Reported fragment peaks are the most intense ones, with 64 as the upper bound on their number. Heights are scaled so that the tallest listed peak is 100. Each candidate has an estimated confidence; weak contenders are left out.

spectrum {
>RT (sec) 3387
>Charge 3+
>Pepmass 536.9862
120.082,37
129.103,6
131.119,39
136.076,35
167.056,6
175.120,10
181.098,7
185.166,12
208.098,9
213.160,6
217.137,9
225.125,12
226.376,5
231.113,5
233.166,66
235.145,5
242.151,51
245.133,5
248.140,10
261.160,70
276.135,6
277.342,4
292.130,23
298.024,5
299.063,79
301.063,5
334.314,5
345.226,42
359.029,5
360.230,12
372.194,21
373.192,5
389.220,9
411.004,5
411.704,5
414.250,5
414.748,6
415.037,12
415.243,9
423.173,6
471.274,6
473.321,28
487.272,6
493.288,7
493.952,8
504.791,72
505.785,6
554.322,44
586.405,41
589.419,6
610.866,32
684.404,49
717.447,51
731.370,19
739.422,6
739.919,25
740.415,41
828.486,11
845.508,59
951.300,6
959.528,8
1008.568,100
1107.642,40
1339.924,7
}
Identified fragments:
y1 +R: 175.120
y3 +GL: 345.226
y4 +K: 473.321
y5 +L: 586.405
y6 +M: 717.447
y7 +Q: 845.508
y8 +Y: 1008.568
y8(2+): 504.791
y9 +V: 1107.642
y9(2+): 554.322
y10(2+) +L: 610.866
y11(2+) +F: 684.404
b2 +IQ: 242.151
b3 +F: 389.220
y7-NH3: 828.486
y7-NH3(2+): 414.748
y12-NH3(2+): 739.919
b2-NH3: 225.125
b3-NH3: 372.194
int LV-CO: 185.166
int LV: 213.160
int ML-CO: 217.137
int FL-CO: 233.166
int ML: 245.133
int QF-CO: 248.140
int FL: 261.160
int QF: 276.135
int YQ: 292.130
int FLV: 360.230
int QML: 373.192
int YQM: 423.173
imm F: 120.082
imm Y: 136.076
y12-NH3(2+) M+1: 740.415
Interpretation: IQFLVYQMLKGLR (90%)
PTMs: none | Explained intensity: 77% | Cleavages seen: 10 of 12 | Source protein: Mitogen-activated protein kinase 12 (MAPK12, P53778) | Residues: 130-142 | Taxon: Homo sapiens

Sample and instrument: The material is from Homo sapiens. The protease used was trypsin. Note that fragmentation was by HCD.